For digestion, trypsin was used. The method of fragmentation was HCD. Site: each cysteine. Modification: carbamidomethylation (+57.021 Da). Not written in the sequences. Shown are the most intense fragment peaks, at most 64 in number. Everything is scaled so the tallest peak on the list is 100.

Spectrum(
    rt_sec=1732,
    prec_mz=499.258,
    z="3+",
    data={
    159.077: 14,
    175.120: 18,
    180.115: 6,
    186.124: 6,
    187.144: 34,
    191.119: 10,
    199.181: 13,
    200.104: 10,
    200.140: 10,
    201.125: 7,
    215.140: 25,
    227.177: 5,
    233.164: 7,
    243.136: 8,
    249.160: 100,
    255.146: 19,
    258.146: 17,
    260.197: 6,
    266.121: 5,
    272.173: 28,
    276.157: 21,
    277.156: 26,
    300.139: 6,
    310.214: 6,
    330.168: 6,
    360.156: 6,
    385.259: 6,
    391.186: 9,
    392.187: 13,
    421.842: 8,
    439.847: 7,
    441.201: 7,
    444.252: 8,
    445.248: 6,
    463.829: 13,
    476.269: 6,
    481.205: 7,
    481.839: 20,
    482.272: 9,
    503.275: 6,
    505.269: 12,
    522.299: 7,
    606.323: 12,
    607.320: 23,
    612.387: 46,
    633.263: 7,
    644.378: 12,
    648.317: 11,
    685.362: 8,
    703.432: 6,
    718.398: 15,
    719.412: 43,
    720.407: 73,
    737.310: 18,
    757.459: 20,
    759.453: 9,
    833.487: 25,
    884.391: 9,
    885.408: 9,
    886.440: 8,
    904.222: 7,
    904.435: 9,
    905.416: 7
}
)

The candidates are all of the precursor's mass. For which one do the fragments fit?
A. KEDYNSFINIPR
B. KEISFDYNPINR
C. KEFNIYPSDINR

A fits best. Ion types: b and y; matched: 8 for A, 2 for B and 2 for C.

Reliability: very high, 99%
Assigned peaks: 175.120 [y1], 272.173 [y2], 385.259 [y3], 612.387 [y5], 759.453 [y6], 258.146 [b2], 737.310 [b6], 884.391 [b7], 255.146 [y2-NH3], 482.272 [y4-NH3], 633.263 [b5-NH3], 360.156 [b6-H2O^2+]